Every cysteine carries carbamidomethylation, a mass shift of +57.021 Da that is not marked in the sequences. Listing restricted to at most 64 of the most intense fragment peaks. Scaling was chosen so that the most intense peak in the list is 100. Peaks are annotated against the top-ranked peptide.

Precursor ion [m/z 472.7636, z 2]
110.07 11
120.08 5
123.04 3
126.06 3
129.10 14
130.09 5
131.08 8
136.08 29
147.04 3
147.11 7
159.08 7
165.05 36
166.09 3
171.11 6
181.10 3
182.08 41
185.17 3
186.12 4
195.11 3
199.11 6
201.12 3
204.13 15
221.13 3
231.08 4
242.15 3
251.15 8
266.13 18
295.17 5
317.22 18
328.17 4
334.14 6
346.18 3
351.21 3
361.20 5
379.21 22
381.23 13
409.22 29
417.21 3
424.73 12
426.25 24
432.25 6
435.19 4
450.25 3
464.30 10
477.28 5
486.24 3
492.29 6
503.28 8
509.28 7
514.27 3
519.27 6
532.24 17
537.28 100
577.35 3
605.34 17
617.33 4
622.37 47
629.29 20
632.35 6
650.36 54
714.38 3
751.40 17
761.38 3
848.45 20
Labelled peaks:
537.28,b5
650.36,b6
622.37,a6
182.08,y1
136.08,Imm-Y
409.22,b4
379.21,internal LHQ
381.23,a4
110.07,Imm-H
131.08,a2
509.28,a5
159.08,b2
632.35,b6-H2O
492.29,internal LHQI
519.27,b5-H2O
295.17,y2
450.25,internal ALHQ
Peptide call: SALHQIIY - good, 95%
PTMs: none; Calculated mass: 943.5127 Da; Precursor mass error: -0.1 ppm; Protein match: Vitellogenin-6 (vit-6, P18948); Protein positions: 607-614; Organism: Caenorhabditis elegans; Specificity: one end was not made by the enzyme

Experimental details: The sample comes from Caenorhabditis elegans. Recorded for this sample: strain: syp-4::ha(ie29); gfp::cosa-1(meIs8); genotype: HA-tagged SYP-4, GFP-tagged COSA-1; material: meiotic nuclei from germline; time: young adult (48 hours after L1); medium: peptone-enriched nematode growth medium with E. coli OP50; treatment: bait: anti-HA antibody (SYP-4::HA); extract: anti-HA immunoprecipitation, in-gel digestion. Protein cleavage by chymotrypsin.